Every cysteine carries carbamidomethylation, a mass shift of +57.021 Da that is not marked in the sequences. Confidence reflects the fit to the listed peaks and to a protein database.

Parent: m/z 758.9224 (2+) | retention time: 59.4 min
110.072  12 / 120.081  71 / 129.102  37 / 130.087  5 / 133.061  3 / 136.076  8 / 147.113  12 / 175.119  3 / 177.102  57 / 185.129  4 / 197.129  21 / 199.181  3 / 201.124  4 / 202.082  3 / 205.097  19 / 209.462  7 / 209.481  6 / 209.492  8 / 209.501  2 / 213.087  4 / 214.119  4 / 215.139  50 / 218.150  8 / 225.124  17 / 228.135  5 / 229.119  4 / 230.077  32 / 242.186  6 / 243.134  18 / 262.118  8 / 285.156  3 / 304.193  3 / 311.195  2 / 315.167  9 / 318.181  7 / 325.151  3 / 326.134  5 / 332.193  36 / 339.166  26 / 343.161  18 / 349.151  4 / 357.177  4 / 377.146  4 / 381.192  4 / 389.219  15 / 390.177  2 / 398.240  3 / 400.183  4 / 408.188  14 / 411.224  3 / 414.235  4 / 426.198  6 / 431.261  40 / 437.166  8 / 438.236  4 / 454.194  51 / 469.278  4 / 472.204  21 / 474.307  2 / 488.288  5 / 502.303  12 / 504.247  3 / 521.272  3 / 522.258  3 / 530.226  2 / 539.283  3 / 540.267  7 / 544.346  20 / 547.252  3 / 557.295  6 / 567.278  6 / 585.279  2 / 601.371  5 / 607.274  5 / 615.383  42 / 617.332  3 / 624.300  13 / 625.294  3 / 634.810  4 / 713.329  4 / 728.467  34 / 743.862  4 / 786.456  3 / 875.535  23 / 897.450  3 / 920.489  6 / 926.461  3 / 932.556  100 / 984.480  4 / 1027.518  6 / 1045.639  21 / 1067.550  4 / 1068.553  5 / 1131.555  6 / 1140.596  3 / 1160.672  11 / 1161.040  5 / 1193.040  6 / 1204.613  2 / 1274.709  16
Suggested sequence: ELNDLGFIAIVNAK [99%]
Mods: none
Formula: C69H113N17O21
Calculated mass: 1515.8297 Da
Share of listed intensity explained: 68%
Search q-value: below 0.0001
Protein: Type VI secretion system contractile sheath large subunit (tssC, Q0JYF9)
Position in protein: 351-364
Measured neutral mass: 1515.830 Da
Fragment annotation: 147.113 y1 +K, 218.150 y2 +A, 332.193 y3 +N, 431.261 y4 +V, 544.346 y5 +I, 615.383 y6 +A, 728.467 y7 +I, 875.535 y8 +F, 932.556 y9 +G, 1045.639 y10 +L, 1160.672 y11 +D, 1274.709 y12 +N, 243.134 b2 +EL, 357.177 b3 +N, 472.204 b4 +D, 129.102 y1-H2O, 130.087 y1-NH3, 201.124 y2-NH3, 315.167 y3-NH3, 414.235 y4-NH3, 225.124 b2-H2O, 339.166 b3-H2O, 454.194 b4-H2O, 567.278 b5-H2O, 624.300 b6-H2O, 215.139 a2, 185.129 int IA, 202.082 int ND-CO, 214.119 int VN, 228.135 int LN, 229.119 int DL, 230.077 int ND, 285.156 int VNA, 318.181 int LGF, 343.161 int LND, 389.219 int GFIA, 398.240 int AIVN, 400.183 int NDLG, 120.081 immonium F
Likely also present: GFGFIKPDEGEEELFAHFSAIQM[Oxidation]SGFK, charge 4, m/z 759.36; its peaks: 205.097 b2, 262.118 b3, 438.236 y4, 713.329 y6, 897.450 y8, 984.480 y9, 1131.555 y10

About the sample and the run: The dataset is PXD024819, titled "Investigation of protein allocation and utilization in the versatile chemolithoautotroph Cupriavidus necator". Source organism: Cupriavidus necator H16. Experimental condition: strain: H16 (DSM 428); genome: GCA_000009285.2; material: whole cells; setting: chemostat steady state; medium: minimal medium, ammonium limitation (fructose carbon source); dilution rate: 0.25 per hour. The digestion used trypsin. The instrument in this experiment was Q Exactive HF; ions were fragmented by HCD.